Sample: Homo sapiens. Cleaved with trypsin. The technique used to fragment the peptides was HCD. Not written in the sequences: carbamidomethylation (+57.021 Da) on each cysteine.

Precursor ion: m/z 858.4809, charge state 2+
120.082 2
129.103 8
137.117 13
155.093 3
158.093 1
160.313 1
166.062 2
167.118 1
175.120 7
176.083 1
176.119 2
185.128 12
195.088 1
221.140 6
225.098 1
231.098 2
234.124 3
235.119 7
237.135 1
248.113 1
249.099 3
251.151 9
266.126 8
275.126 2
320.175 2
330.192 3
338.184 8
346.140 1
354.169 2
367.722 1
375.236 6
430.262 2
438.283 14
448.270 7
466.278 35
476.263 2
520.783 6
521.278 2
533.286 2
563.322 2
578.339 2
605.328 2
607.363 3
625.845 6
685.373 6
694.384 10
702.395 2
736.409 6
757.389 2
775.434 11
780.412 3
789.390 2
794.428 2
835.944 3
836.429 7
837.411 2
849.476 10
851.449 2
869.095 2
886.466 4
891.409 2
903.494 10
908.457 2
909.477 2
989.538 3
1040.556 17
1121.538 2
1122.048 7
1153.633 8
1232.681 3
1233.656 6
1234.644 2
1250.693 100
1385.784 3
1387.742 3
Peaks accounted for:
- y_1-NH3, 158.093
- y_1, 175.120
- internal-TE, 231.098
- internal-HP, 235.119
- internal-LH, 251.151
- internal-HQ, 266.126
- internal-SLH-H2O, 320.175
- internal-SLH, 338.184
- y_3, 375.236
- a_4, 438.283
- b_4-H2O, 448.270
- b_4, 466.278
- internal-PIHQ, 476.263
- y_9++, 520.783
- internal-PIHQG, 533.286
- b_5, 563.322
- y_5, 605.328
- y_11++, 625.845
- y_12-H2O++, 685.373
- y_12++, 694.384
- y_7, 775.434
- y_14++, 794.428
- p-H2O++, 849.476
- y_8-NH3, 886.466
- y_8, 903.494
- y_9, 1040.556
- y_10, 1153.633
- y_11-H2O, 1232.681
- y_11-NH3, 1233.656
- y_11, 1250.693
- y_12, 1387.742
Leading candidate: KSLHPIHQGITELSR - confident
Molecular formula: C75H126N24O22 | Calculated mass: 1714.9479 Da | Precursor mass error: -0.4 ppm | Protein match: Kinetochore-associated protein DSN1 homolog (DSN1, Q9H410) | Organism: Homo sapiens | Order taken from the database: S2-L3, G9-I10, T11-E12, L13-S14